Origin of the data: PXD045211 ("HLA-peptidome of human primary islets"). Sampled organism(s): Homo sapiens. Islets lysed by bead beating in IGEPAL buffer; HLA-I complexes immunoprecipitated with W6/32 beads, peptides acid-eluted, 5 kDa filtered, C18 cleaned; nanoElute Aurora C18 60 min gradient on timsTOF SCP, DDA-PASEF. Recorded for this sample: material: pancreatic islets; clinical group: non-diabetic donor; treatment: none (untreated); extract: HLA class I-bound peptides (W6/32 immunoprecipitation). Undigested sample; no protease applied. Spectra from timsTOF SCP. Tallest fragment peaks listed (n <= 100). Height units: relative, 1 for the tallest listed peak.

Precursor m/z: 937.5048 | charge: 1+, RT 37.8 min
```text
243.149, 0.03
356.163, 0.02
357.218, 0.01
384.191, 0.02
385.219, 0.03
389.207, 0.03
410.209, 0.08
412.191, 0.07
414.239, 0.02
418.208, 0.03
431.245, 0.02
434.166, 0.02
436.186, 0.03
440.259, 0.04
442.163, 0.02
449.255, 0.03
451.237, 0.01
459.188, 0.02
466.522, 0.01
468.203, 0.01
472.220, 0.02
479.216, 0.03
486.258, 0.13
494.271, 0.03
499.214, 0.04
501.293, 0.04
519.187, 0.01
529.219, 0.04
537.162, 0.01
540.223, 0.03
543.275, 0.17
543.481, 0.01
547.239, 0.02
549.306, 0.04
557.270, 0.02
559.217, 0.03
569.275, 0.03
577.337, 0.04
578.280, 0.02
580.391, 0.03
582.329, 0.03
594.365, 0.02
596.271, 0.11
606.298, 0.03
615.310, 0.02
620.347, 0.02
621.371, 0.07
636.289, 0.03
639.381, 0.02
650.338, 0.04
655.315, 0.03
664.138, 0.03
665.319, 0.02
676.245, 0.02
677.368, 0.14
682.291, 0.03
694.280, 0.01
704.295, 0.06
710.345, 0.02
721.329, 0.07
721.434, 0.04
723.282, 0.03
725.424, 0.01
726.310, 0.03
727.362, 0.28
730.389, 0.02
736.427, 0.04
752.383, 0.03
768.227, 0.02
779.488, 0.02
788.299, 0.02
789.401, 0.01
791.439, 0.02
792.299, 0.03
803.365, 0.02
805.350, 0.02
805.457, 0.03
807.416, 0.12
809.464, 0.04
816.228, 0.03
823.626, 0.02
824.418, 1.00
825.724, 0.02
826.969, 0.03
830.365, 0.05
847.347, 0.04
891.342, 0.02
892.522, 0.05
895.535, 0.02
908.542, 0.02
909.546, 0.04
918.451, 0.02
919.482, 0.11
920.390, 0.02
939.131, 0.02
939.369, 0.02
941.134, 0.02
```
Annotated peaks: 389.207 y4 | 486.258 y5 +P | 543.275 y6 +G | 727.362 y8 +PS | 824.418 y9 +P | 549.306 b6 | 620.347 b7 +A | 677.368 b8 +G | 919.482 prec-H2O | 410.209 internal-PSGPA
Best candidate: IPPSGPAGEL
Assignment confidence: firm, 99%
Modified residues: none
Formula: C42H68N10O14
Precursor error: +6.3 ppm
Cleavages seen: 7 of 9
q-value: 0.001
Precursor neutral mass: 936.498 Da
Order not shown by the fragments: P3-S4, E9-L10